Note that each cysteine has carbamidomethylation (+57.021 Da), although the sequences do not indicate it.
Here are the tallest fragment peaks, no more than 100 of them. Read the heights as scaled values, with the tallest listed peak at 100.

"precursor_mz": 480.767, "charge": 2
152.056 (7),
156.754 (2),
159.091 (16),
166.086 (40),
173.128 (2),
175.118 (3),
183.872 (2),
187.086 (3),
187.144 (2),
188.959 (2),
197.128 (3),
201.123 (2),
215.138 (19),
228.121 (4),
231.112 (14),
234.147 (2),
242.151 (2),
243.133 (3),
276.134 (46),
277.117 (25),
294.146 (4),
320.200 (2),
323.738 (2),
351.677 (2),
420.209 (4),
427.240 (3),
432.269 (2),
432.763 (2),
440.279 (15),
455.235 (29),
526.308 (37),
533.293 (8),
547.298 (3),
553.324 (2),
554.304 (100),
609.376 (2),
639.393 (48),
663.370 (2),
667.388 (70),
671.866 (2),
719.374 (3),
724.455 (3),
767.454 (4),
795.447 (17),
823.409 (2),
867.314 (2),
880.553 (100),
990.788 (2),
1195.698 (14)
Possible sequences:
- (+26)-SRGQVIQF, moderate
Neutral mass: 959.519 Da
Labelled peaks: b5 554.30, b6 667.39, a6 639.39, y2-18 276.13, y1 166.09, a5 526.31, b4 455.24, y2-17 277.12, b7 795.45, b4^2 228.12, y2 294.15, a7 767.45, a4 427.24, int. IQ 242.15

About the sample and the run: The sample analysed here came from Caenorhabditis elegans. The sample: material: whole worm lysate, RNA bait pulldown; time: gravid adult; medium: NGM plates with E. coli HB101. The digesting enzyme was trypsin. Instrument: Q Exactive. Fragments with a clear isotope pattern were recalculated as singly charged ions.